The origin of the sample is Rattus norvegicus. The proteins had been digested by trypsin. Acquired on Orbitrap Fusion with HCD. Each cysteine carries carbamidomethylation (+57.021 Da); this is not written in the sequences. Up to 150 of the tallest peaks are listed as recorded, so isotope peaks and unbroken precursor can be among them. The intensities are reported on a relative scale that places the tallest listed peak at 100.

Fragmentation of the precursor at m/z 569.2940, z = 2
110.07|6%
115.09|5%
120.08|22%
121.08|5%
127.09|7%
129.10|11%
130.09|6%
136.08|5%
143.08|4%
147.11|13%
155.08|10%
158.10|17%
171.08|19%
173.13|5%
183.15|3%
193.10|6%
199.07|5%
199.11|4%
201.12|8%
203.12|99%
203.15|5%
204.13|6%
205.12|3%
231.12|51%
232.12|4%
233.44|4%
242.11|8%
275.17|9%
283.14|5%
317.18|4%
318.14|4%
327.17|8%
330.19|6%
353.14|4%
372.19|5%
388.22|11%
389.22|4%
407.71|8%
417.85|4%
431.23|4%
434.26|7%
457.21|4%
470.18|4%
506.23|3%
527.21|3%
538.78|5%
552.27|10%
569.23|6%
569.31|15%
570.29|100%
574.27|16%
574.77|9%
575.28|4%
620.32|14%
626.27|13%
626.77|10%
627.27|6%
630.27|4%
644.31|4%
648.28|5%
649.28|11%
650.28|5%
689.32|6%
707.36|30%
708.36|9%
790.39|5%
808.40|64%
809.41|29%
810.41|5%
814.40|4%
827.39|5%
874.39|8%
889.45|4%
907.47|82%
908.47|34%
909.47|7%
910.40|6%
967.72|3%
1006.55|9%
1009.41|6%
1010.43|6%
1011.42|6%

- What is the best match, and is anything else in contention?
  * MVVTSGESSIK - 99%

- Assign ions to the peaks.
  129.10	y1-18
130.09	y1-17
147.11	y1
173.13	int. VT-28
201.12	int. VT
203.12	a2
204.13	a2 iso1
231.12	b2
232.12	b2 iso1
330.19	b3
431.23	b4
434.26	y4
620.32	y6
707.36	y7
708.36	y7 iso1
790.39	y8-18
808.40	y8
809.41	y8 iso1
810.41	y8 iso2
907.47	y9
908.47	y9 iso1
909.47	y9 iso2
1006.55	y10

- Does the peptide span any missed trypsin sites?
  Count: 0.

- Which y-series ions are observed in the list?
  y1, y4, y6, y7, y8, y9 and y10.

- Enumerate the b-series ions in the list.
  b2, b3 and b4.

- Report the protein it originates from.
  Integrin subunit alpha D (Itgam, A0A0G2K4L8), residues 927 to 937; it is shared, with other genes numbering 1.